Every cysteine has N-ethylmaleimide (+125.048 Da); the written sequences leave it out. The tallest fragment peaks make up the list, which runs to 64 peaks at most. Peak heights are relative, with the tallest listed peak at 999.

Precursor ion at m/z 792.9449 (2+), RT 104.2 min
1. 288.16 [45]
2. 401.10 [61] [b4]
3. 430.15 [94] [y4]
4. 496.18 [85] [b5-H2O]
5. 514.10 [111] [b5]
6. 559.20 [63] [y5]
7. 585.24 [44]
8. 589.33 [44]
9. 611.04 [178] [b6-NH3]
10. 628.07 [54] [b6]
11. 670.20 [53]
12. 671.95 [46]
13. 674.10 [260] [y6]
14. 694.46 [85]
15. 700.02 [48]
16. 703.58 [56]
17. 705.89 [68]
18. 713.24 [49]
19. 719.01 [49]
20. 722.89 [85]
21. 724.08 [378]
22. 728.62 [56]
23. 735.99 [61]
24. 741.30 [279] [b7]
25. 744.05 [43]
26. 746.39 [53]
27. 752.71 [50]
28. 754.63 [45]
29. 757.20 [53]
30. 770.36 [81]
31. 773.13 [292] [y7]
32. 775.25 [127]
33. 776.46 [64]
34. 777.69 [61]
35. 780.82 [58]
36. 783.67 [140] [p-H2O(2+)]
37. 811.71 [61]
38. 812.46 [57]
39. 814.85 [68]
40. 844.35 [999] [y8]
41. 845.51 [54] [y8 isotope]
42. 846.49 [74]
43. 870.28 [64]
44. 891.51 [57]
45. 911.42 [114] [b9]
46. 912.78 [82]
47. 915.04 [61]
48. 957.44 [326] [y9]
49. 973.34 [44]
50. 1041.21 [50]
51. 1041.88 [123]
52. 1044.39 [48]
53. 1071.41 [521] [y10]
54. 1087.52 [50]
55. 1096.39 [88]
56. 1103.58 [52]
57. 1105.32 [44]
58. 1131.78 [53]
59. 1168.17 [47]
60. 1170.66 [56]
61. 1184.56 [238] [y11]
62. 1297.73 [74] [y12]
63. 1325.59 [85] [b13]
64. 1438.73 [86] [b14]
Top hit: TGELLNIAVDEGIIK
How sure: 99%
Mods: none
Elemental formula: C70H121N17O24
Monoisotopic mass: 1583.8770 Da
Precursor mass error: -1.1 ppm
Share of listed intensity explained: 58%
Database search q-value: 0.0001

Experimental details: The proteins underwent trypsin digestion. Mass spectrometer: Orbitrap Fusion Lumos. Fragmentation method: CID. Fragment m/z values are accurate only to about 0.5.